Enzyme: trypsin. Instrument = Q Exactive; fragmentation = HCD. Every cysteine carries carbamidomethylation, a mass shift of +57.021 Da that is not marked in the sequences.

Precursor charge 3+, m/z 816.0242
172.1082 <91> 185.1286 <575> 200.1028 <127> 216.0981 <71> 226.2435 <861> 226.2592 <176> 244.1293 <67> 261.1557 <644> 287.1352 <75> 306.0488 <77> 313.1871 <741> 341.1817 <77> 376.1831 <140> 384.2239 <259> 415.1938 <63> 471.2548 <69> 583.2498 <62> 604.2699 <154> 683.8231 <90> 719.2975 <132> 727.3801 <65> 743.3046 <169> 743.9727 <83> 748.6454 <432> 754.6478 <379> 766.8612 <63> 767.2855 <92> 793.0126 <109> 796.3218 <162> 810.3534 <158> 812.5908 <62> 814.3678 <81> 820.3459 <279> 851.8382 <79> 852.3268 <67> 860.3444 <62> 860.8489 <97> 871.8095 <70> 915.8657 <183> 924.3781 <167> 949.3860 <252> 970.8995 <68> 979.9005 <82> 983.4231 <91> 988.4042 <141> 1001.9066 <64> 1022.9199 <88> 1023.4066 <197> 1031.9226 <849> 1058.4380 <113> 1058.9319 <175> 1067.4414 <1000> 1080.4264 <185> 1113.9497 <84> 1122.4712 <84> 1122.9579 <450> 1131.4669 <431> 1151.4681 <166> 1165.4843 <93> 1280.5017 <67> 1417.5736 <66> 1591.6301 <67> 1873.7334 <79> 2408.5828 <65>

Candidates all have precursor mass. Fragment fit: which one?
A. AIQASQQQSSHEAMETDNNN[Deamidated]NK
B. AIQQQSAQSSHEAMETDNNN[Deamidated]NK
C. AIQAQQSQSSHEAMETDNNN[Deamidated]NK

Select A (AIQASQQQSSHEAMETDNNN[Deamidated]NK). The b and y ion matches total 24 for A, 19 for B and 21 for C.

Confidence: 95%
Ions assigned: {"int QA-CO": 172.1082, "b2": 185.1286, "int QA": 200.1028, "int SQ": 216.0981, "y2-NH3": 244.1293, "y2": 261.1557, "int QAS": 287.1352, "b3": 313.1871, "y3": 376.1831, "b4": 384.2239, "int QASQ": 415.1938, "b5": 471.2548, "y5": 604.2699, "b13++": 683.8231, "y6": 719.2975, "b7": 727.3801, "y20+++": 754.6478, "y14++": 796.3218, "precursor-NH3+++": 810.3534, "y7": 820.3459, "y15-NH3++": 851.8382, "y15++": 860.3444, "y15++ isotope": 860.8489, "y16-NH3++": 915.8657, "y16++": 924.3781, "y8": 949.3860, "y17-NH3++": 979.9005, "y17++": 988.4042, "y18-H2O++": 1022.9199, "y18-NH3++": 1023.4066, "y18++": 1031.9226, "y19-H2O++": 1058.4380, "y19-NH3++": 1058.9319, "y19++": 1067.4414, "y9": 1080.4264, "y20-H2O++": 1122.4712, "y20-NH3++": 1122.9579, "y20++": 1131.4669, "y10": 1151.4681, "y11": 1280.5017, "y12": 1417.5736, "y14": 1591.6301}